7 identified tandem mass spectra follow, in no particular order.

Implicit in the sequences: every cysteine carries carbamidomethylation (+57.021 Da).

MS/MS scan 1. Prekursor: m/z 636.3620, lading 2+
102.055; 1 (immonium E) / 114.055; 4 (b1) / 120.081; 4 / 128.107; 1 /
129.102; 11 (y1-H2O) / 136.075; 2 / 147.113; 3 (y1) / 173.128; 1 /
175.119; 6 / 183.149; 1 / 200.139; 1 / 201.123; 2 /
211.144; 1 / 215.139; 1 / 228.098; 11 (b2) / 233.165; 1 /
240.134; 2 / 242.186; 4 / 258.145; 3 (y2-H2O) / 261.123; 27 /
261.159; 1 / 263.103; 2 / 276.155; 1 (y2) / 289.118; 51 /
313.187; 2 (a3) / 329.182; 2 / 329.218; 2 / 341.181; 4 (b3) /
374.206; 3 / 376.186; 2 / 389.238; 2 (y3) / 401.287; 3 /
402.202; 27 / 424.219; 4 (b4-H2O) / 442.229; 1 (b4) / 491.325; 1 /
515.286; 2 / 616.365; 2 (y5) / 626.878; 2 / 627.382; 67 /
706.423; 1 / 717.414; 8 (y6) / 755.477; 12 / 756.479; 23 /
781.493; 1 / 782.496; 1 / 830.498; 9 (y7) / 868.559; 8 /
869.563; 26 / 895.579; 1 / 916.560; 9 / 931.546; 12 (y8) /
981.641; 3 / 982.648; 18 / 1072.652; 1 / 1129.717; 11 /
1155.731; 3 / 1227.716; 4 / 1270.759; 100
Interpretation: (+42.01)-ANLTITNILEK
Chance of being right: 90%
Chemical formula: C56H98N14O19 | Intensity explained: 15% | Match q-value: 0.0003 | Precursor neutral mass: 1270.709 Da

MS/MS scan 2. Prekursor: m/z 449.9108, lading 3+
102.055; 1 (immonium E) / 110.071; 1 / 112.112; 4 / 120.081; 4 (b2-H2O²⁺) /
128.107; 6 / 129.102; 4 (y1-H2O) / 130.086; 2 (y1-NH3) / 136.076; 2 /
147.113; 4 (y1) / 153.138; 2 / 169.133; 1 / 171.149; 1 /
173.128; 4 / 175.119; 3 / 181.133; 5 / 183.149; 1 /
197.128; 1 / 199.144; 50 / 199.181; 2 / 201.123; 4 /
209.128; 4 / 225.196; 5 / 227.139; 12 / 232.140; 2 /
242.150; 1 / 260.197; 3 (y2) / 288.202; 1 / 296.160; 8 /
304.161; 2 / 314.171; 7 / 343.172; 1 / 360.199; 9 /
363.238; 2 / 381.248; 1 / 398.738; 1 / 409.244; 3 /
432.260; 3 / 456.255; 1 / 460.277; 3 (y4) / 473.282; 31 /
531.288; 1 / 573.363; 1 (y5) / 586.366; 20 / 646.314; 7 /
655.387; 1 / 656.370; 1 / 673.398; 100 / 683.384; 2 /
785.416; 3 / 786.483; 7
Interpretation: QKLEM(+15.99)EIAELK
Chance of being right: 90%
Chemical formula: C58H102N14O20S | Intensity explained: 6% | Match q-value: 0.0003 | Precursor neutral mass: 1346.711 Da

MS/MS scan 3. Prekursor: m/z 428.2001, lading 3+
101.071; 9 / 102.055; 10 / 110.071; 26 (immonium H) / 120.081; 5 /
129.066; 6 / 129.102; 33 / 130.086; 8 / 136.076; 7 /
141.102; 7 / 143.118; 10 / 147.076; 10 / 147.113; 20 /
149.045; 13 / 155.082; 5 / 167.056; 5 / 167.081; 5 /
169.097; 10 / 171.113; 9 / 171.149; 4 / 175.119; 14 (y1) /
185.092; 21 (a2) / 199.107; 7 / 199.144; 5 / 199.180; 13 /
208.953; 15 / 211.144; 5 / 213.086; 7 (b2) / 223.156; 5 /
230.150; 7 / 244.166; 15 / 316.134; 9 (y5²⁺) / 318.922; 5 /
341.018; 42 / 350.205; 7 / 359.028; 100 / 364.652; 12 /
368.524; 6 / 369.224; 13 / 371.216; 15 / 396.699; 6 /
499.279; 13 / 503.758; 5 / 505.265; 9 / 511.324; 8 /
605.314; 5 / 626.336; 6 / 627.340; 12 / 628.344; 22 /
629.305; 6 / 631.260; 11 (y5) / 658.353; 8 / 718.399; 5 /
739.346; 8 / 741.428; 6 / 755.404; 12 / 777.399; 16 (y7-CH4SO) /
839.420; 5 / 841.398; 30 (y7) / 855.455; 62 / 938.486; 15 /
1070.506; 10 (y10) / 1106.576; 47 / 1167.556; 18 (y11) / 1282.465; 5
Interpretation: DPGATPIHDGM(+15.99)R
Chance of being right: 90%
Chemical formula: C52H83N17O19S | Intensity explained: 19% | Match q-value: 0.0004 | Precursor neutral mass: 1281.578 Da

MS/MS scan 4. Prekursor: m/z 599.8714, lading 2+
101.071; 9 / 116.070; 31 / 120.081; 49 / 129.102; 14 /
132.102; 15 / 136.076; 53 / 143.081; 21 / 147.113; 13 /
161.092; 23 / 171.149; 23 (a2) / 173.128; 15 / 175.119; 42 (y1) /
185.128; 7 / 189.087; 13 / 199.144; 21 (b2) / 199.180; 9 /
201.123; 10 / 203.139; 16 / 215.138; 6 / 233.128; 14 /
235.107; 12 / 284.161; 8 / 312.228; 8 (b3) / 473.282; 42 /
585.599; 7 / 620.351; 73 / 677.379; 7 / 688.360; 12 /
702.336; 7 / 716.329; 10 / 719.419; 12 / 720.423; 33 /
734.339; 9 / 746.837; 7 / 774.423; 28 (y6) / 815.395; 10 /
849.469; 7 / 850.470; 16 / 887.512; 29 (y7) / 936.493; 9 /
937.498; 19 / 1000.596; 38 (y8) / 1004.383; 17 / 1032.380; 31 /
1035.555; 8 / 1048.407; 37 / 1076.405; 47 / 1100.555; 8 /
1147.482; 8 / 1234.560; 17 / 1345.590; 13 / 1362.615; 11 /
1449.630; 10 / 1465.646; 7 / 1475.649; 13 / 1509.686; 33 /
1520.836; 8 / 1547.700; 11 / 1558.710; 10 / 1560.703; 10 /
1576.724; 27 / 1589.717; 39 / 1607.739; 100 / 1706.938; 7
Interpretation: VVLLCNVLIR
Chance of being right: 90%
Chemical formula: C54H99N15O13S | Intensity explained: 15% | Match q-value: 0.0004 | Precursor neutral mass: 1197.728 Da

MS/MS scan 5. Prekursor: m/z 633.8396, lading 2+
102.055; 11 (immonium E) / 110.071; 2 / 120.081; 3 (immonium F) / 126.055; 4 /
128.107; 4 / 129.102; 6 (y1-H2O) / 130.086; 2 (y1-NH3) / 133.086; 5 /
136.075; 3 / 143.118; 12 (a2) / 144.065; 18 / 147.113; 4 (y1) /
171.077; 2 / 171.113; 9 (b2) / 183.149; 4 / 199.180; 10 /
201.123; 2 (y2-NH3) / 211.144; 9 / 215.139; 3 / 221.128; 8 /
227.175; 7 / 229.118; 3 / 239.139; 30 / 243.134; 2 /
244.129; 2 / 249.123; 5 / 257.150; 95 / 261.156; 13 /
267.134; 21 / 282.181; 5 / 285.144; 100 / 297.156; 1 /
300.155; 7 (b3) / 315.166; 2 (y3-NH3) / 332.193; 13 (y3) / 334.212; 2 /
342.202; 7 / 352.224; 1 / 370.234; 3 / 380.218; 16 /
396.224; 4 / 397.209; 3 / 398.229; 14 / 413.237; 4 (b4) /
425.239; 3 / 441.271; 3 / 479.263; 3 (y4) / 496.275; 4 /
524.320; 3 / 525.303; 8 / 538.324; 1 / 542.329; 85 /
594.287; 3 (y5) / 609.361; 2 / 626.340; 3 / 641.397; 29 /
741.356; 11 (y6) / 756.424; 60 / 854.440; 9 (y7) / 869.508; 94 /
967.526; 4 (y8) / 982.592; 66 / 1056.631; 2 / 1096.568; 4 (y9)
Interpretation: AVELLFDFNAK
Chance of being right: 85%
Chemical formula: C60H91N13O17 | Intensity explained: 12% | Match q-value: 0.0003 | Precursor neutral mass: 1265.665 Da

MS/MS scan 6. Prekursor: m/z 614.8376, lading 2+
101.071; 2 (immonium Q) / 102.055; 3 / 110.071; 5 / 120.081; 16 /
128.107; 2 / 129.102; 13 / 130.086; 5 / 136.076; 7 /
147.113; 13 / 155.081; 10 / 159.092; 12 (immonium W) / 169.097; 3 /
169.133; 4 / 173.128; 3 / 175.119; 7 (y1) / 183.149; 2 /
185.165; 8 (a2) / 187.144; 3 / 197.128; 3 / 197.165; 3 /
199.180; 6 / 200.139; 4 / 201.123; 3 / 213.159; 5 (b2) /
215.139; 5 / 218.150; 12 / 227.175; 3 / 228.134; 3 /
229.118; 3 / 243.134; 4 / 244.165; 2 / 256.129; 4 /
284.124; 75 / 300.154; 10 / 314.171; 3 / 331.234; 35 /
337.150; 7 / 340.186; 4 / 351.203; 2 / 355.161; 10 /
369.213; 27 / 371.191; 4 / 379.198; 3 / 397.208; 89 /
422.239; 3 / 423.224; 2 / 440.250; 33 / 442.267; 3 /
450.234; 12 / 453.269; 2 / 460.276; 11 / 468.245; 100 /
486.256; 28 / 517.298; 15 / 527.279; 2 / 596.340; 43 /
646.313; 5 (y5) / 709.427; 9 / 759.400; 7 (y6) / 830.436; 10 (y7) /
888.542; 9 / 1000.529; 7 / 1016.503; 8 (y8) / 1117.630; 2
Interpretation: VLWAIQDLDR
Chance of being right: 90%
Chemical formula: C56H89N15O16 | Intensity explained: 9% | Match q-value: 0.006 | Precursor neutral mass: 1227.661 Da

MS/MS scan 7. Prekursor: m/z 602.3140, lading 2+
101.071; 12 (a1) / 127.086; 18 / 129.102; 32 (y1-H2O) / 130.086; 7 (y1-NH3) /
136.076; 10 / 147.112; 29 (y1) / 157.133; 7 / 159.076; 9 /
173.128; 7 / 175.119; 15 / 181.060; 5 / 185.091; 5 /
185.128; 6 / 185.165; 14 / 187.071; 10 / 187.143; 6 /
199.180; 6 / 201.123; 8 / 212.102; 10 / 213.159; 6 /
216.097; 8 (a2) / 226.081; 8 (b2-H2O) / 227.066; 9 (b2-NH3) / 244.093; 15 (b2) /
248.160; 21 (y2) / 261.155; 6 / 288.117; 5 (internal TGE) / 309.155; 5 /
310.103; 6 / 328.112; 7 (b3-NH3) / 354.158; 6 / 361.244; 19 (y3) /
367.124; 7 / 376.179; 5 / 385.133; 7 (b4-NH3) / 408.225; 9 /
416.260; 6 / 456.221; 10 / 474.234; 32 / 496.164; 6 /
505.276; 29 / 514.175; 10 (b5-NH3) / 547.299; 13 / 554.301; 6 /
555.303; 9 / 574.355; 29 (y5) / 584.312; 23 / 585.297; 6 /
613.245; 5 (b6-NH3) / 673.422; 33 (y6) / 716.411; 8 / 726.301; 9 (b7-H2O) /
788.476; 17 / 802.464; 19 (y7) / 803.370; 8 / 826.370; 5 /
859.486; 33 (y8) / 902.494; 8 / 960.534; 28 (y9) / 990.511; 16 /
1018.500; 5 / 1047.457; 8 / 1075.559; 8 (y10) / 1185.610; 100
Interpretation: QDTGEVNVLTK
Chance of being right: 99%
Chemical formula: C50H86N14O20 | Intensity explained: 41% | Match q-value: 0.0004 | Precursor neutral mass: 1202.613 Da

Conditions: Source species: Nicotiana benthamiana. For digestion, trypsin was used. The peak lists were processed by MaxQuant, which moves fragments of known charge to their 1+ m/z.